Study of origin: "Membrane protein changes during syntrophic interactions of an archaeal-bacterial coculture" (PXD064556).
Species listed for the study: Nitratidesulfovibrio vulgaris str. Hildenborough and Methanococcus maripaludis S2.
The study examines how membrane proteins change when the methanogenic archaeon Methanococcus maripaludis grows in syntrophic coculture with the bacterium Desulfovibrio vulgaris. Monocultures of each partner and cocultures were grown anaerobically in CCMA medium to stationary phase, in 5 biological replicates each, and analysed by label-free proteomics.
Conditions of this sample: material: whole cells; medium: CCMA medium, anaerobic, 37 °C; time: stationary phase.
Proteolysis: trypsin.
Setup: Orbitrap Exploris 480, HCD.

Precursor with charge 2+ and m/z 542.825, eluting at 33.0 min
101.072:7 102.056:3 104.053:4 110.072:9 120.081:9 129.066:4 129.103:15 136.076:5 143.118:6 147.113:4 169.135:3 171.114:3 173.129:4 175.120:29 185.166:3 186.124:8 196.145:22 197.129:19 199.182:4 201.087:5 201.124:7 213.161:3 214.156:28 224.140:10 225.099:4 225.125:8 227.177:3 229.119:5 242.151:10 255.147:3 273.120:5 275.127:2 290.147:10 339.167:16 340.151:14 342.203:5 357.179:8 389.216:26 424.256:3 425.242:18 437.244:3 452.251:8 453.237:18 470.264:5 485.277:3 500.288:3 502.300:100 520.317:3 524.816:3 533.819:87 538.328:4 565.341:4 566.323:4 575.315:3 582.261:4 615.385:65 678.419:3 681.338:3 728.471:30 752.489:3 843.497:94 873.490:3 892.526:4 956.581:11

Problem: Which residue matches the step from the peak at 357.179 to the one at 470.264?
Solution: The difference is 113.085, which corresponds to leucine or isoleucine (L/I), residue mass 113.084.

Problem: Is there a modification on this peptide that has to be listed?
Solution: No modifications to list.

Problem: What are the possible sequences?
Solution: QLDLILVDR
How sure: 99%
Alternative assignments: none found

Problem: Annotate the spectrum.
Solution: y1 at 175.120, y2 at 290.147, y3 at 389.216, y4 at 502.300, y5 at 615.385, y6 at 728.471, y7 at 843.497, y8 at 956.581, b2 at 242.151, b3 at 357.179, b4 at 470.264, y2-NH3 at 273.120, y4-NH3 at 485.277, b2-H2O at 224.140, b2-NH3 at 225.125, b3-H2O at 339.167, b3-NH3 at 340.151, b4-H2O at 452.251, b4-NH3 at 453.237, b5-H2O at 565.341, b5-NH3 at 566.323, b6-H2O at 678.419, b8-H2O at 892.526, a1 at 101.072, a2 at 214.156, precursor-H2O²⁺ at 533.819, int. LV-CO at 185.166, int. LI-CO at 199.182, int. LD-CO at 201.124, int. LV at 213.161, int. LI at 227.177, int. LD at 229.119, int. LDL at 342.203

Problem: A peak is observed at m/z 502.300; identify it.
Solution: At m/z 502.300 the ion is y4, which denotes the last 4 residues (LVDR), charge 1+.

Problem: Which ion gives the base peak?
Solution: The signal at m/z 502.300 is annotated y4: the last 4 residues (LVDR), charge 1+.